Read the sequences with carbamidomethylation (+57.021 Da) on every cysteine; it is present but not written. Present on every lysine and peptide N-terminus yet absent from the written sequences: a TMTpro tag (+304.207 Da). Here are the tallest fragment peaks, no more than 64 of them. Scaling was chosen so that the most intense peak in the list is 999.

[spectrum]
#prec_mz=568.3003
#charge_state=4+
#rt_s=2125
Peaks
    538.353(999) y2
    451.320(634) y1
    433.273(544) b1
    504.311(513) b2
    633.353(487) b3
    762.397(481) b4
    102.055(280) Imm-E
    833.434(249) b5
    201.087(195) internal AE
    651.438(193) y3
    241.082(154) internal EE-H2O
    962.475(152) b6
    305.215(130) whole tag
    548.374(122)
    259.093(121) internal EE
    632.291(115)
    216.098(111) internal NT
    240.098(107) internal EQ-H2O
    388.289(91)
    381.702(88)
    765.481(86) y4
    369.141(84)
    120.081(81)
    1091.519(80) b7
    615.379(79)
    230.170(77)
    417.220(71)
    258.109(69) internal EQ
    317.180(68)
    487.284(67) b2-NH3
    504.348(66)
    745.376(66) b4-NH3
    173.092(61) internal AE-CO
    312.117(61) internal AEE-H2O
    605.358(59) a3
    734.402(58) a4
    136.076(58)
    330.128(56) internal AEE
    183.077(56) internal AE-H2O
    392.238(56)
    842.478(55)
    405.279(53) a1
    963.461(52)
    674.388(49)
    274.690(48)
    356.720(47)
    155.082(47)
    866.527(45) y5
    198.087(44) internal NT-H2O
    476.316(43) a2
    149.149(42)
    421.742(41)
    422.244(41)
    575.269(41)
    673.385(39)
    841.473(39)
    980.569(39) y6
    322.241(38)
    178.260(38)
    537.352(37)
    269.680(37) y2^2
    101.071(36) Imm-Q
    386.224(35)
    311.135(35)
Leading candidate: QAEEAEEQANTNLSK (secure)
Modifications: only the fixed ones
Formula: C82[13C]14H158N22[15N]4O36
Precursor error: +1.7 ppm
Intensity explained: 78%
Precursor neutral mass: 2269.172 Da

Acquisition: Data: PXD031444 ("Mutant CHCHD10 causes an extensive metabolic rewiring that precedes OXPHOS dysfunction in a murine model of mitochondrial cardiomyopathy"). The origin of the sample is Mus musculus. Recorded for this sample: material: heart. Proteolysis was carried out with trypsin. The spectra come from Orbitrap Fusion Lumos, and fragmentation was by HCD.